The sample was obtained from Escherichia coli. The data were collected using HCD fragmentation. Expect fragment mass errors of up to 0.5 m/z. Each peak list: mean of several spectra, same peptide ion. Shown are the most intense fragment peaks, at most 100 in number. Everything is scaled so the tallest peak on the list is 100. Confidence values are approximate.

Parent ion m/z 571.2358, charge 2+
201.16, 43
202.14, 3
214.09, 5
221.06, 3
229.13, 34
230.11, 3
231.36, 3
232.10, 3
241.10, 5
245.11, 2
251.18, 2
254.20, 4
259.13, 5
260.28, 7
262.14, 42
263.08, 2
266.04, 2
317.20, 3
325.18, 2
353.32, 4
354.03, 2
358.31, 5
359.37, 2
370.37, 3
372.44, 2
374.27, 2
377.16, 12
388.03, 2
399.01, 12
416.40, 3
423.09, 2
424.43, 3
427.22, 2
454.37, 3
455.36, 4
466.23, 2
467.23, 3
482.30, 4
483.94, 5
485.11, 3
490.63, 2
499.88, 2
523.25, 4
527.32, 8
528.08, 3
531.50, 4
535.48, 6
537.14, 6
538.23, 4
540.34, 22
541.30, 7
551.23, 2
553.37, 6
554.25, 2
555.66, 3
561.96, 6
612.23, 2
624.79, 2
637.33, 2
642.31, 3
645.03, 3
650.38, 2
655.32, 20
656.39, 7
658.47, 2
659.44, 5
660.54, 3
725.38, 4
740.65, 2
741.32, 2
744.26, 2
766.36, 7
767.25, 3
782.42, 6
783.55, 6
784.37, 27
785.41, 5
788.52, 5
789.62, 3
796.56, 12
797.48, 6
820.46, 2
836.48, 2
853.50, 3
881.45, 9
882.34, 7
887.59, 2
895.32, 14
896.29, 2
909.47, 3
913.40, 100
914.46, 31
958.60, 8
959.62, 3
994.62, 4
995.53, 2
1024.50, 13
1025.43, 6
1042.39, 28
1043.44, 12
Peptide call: VEEEDYDSR
Posterior probability: 0.99
Mods: none
Molecular formula: C46H68N12O22
Theoretical neutral mass: 1140.4571 Da
Share of listed intensity explained: 59%
Protein: Trifunctional NAD biosynthesis/regulator protein NadR (nadR, P27278)
Location: 386-394
Taxon: Escherichia coli
Stretches of unproven order: S8-R9
Ion assignments: 201.16 -> a2 | 229.13 -> b2 | 245.11 -> y2-NH3 | 262.14 -> y2 | 377.16 -> y3 | 523.25 -> y4-NH3 | 540.34 -> y4 | 541.30 -> y4 isotope | 637.33 -> y5-H2O | 655.32 -> y5 | 656.39 -> y5 isotope | 766.36 -> y6-H2O | 784.37 -> y6 | 785.41 -> y6 isotope | 895.32 -> y7-H2O | 913.40 -> y7 | 914.46 -> y7 isotope | 1024.50 -> y8-H2O | 1042.39 -> y8 | 1043.44 -> y8 isotope